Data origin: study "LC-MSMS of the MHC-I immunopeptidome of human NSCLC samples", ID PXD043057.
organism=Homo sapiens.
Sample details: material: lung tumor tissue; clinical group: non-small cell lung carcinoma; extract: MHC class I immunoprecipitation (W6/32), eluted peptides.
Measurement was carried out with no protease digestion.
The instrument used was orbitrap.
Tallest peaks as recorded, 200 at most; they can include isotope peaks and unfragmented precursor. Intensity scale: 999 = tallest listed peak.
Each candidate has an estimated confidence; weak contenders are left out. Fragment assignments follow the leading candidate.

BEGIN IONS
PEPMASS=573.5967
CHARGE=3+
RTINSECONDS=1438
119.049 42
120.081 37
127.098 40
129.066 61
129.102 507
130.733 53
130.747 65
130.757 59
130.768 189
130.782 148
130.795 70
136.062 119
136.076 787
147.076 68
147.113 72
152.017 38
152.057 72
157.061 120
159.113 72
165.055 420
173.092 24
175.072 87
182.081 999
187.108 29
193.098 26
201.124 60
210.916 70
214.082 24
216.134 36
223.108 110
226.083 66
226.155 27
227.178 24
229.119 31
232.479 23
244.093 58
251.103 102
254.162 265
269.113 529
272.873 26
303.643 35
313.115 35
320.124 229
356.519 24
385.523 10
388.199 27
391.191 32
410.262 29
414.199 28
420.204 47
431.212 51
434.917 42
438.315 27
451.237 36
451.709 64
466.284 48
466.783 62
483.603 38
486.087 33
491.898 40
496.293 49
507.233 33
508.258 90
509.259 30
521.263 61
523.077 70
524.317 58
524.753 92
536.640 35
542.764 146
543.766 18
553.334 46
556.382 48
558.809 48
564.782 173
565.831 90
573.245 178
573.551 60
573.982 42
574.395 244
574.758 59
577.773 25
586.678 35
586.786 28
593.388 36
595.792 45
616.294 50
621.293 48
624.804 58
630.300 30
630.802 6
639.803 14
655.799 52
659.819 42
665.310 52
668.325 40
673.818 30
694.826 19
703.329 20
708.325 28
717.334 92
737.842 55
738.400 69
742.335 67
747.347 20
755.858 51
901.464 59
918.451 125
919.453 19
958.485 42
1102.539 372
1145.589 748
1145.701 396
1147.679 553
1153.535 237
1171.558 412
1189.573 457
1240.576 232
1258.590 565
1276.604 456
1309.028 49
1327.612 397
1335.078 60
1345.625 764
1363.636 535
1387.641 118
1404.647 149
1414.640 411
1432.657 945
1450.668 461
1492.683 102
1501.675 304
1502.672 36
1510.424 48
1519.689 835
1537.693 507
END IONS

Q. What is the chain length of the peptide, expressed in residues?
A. It has 17 residues.

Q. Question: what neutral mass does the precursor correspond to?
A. 1717.768 Da, the result of (m/z minus 1.00728) times 3.

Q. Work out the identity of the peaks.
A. 136.076 (Y immonium); 147.076 (internal SS-28); 157.061 (internal SS-18); 175.072 (internal SS); 182.081 (y1); 226.155 (b2); 251.103 (y2-18); 254.162 (internal PR); 269.113 (y2); 451.237 (b8(2+)); 508.258 (b10(2+)); 542.764 (b11-18(2+)); 738.400 (b7); 901.464 (b8); 958.485 (b9); 1102.539 (b11); 1171.558 (b12-18); 1189.573 (b12); 1258.590 (b13-18); 1276.604 (b13); 1345.625 (b14-18); 1363.636 (b14); 1432.657 (b15-18); 1450.668 (b15); 1519.689 (b16-18); 1537.693 (b16)

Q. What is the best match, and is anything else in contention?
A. KPRNQGGYGGSSSSSSY
Confidence in the match: 99%

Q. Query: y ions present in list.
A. y1 and y2.

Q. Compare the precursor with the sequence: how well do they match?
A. The deviation from the calculated m/z of 573.5958 is +1.6 ppm.

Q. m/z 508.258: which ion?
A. m/z 508.258 is assigned as b10(2+), that is, the first 10 residues (KPRNQGGYGG), charge 2+.